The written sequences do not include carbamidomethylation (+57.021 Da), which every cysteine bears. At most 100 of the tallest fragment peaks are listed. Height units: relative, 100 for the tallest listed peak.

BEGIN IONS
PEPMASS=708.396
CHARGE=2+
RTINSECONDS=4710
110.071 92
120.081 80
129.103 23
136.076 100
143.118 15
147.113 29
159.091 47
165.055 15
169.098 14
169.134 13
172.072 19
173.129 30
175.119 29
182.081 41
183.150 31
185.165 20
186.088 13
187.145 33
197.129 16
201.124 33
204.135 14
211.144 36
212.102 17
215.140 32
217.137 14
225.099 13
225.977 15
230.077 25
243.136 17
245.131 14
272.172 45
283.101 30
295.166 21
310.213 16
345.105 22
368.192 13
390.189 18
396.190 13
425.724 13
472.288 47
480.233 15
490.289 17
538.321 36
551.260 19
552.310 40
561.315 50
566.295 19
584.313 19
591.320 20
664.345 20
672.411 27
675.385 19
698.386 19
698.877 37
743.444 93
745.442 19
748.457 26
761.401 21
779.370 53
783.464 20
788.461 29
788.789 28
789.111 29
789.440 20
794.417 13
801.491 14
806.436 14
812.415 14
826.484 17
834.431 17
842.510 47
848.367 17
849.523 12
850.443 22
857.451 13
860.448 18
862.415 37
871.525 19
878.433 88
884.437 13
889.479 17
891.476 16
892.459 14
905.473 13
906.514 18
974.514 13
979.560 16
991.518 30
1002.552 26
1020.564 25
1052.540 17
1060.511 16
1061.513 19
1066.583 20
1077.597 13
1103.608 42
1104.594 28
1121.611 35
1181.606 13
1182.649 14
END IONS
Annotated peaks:
y1 182.081
y2 295.166
b2 211.144
b3 310.213
b5 538.321
b7 748.457
b8 849.523
b9 906.514
b10 1020.564
b11 1121.611
y8-H2O 860.448
b10-H2O 1002.552
b11-H2O 1103.608
b11-NH3 1104.594
a2 183.150
imm. Y 136.076
Matches:
- LPVIDPLTGNTLY - 99%
Modified residues: none
Monoisotopic mass: 1414.7708 Da
Intensity explained: 20%
Bonds covered: 9 of 12
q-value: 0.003
Measured neutral mass: 1414.777 Da
Termini: one end was not made by the enzyme

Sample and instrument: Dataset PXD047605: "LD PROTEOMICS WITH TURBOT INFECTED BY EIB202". The sample was obtained from Scophthalmus maximus. Conditions of this sample: material: liver lipid droplets; time: 48 hours post-injection; treatment: PBS injection (control). Digested with trypsin. Fragmentation was carried out by HCD, with Q Exactive HF as the instrument.